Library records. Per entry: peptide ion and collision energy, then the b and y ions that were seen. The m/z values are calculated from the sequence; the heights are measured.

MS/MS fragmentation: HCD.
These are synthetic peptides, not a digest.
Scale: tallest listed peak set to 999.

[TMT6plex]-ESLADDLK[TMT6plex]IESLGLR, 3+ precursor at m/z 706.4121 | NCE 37
175.119 340 y1
288.203 20 y2
345.224 40 y3
359.213 180 b1
446.245 120 b2
458.309 30 y4
545.341 240 y5
559.329 120 b3
572.866 70 y8^2
629.408 999 y9^2
630.366 110 b4
665.885 350 b8^2
674.383 110 y6
686.922 559 y10^2
722.427 130 b9^2
744.435 60 y11^2
745.393 340 b5
779.954 80 y12^2
786.948 290 b10^2
787.467 270 y7
830.464 210 b11^2
836.496 90 y13^2
860.420 549 b6
880.012 230 y14^2
887.006 90 b12^2
915.517 320 b13^2
972.059 260 b14^2
1144.725 20 y8
1257.809 20 y9
1372.836 20 y10
1487.863 20 y11

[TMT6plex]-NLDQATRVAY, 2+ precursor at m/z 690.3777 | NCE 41
182.081 130 y1
253.118 80 y2
344.213 420 b1
457.297 170 b2
508.288 60 y4
514.788 200 b7^2
564.322 20 b8^2
572.324 999 b3
599.841 20 b9^2
609.336 150 y5
680.373 70 y6
700.383 569 b4
771.420 350 b5
808.431 699 y7
872.468 150 b6
923.458 130 y8
1036.542 90 y9

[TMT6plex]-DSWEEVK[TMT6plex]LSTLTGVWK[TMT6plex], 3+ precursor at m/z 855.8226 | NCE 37
345.197 529 b1
376.276 999 y1
432.229 270 b2
562.355 979 y2
661.423 170 y3
666.864 849 b7^2
718.445 589 y4
723.406 480 b8^2
747.351 320 b4
766.922 460 b9^2
796.003 160 y10^2
817.445 539 b10^2
819.493 759 y5
845.537 230 y11^2
873.988 320 b11^2
876.394 539 b5
910.058 180 y12^2
924.511 320 b12^2
932.577 280 y6
953.022 490 b13^2
974.580 160 y13^2
975.462 280 b6
1002.556 410 b14^2
1033.624 280 y7
1067.619 70 y14^2
1095.596 70 b15^2
1111.135 200 y15^2
1120.656 480 y8
1233.740 300 y9
1332.720 70 b7

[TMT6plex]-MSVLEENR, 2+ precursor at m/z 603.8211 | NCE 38
175.119 620 y1
289.162 999 y2
361.211 344 b1
418.204 344 y3
448.243 379 b2
547.311 655 b3
660.395 482 b4
759.400 69 y6
789.438 482 b5
846.432 310 y7
918.480 276 b6

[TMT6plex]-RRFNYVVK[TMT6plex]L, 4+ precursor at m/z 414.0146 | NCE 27
132.102 170 y1
268.499 50 b4^3
322.854 210 b5^3
355.877 470 b6^3
388.900 240 b7^3
402.246 20 b4^2
483.777 170 b5^2
489.360 629 y2
507.985 999 b8^3
533.311 460 b6^2
582.846 50 b7^2
588.428 240 y3

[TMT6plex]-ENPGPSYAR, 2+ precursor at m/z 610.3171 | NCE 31
175.119 579 y1
246.156 30 y2
359.213 599 b1
409.219 20 y3
473.256 999 b2
570.308 70 b3
593.304 140 y5
627.330 460 b4
650.326 110 y6
747.378 999 y7
811.415 300 b6
861.421 629 y8
974.478 330 b7
1045.515 470 b8

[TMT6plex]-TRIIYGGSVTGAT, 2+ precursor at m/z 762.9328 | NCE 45
120.066 759 y1
191.103 250 y2
248.124 40 y3
331.218 170 b1
349.172 20 y4
467.290 250 b6^2
487.319 340 b2
495.800 529 b7^2
539.316 999 b8^2
588.851 180 b9^2
600.403 90 b3
639.374 70 b10^2
667.885 40 b11^2
713.487 80 b4
876.550 50 b5
933.572 90 b6
990.593 190 b7
1077.625 370 b8
1176.694 30 b9
1277.741 20 b10
1334.763 20 b11

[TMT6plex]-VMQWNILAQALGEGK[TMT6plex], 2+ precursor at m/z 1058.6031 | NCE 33
329.239 759 b1
376.276 240 y1
433.297 939 y2
460.279 579 b2
562.340 220 y3
588.338 839 b3
619.361 879 y4
732.445 460 y5
774.417 370 b4
803.482 609 y6
888.460 859 b5
931.541 420 y7
1001.544 809 b6
1002.578 999 y8
1114.628 629 b7
1115.662 839 y9
1185.665 400 b8
1228.746 200 y10
1313.724 280 b9
1342.789 310 y11
1384.761 230 b10
1497.845 190 b11
1528.869 200 y12
1656.927 80 y13
1683.909 50 b13
1787.968 70 y14

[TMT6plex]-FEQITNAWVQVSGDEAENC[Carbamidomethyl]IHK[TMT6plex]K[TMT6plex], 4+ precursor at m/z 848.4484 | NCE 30
376.276 20 y1
649.012 10 y13^3
729.419 10 y8^2
747.424 20 b4
793.940 20 y9^2
848.472 999 b5
851.453 10 y10^2
879.964 60 y11^2
923.480 150 y12^2
962.514 20 b6
973.014 70 y13^2
1033.552 90 b7
1037.044 70 y14^2
1086.578 40 y15^2
1219.631 20 b8
1318.699 20 b9

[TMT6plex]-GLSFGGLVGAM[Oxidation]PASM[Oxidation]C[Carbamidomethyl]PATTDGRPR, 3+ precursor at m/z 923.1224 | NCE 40
175.119 200 y1
243.151 380 y4^2
272.172 270 y2
287.192 200 b1
300.664 40 y5^2
400.276 170 b2
485.294 450 y4
485.757 200 y9^2
487.308 210 b3
565.772 50 y10^2
634.376 90 b4
691.398 100 b5
701.369 40 y6
748.419 909 b6
861.503 999 b7
960.572 320 b8
970.506 130 y9
1017.593 370 b9
1088.630 370 b10
1235.666 70 b11

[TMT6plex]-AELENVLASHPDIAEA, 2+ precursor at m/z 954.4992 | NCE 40
219.098 20 y2
290.135 20 y3
301.207 180 b1
430.250 440 b2
543.334 270 b3
615.298 50 y6
647.354 20 b10^2
672.377 410 b4
752.357 10 y7
753.393 150 b12^2
786.419 999 b5
885.488 729 b6
998.572 340 b7
1069.609 240 b8
1156.641 140 b9

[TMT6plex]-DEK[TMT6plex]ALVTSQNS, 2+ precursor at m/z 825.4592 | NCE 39
106.050 30 y1
220.093 90 y2
345.197 310 b1
348.151 20 y3
435.183 10 y4
474.240 150 b2
508.313 999 b5^2
557.847 519 b6^2
608.371 230 b7^2
651.887 90 b8^2
715.916 60 b9^2
772.938 40 b10^2
831.498 120 b3
902.535 140 b4
1015.619 130 b5
1114.687 60 b6
1215.735 20 b7
1302.767 10 b8

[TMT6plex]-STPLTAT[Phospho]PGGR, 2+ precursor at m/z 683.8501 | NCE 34
175.119 150 y1
232.140 30 y2
289.162 10 y3
317.202 110 b1
386.215 999 y4
418.250 210 b2
628.387 70 b4
729.434 80 b5
800.472 50 b6
949.450 10 y9
1192.581 20 b10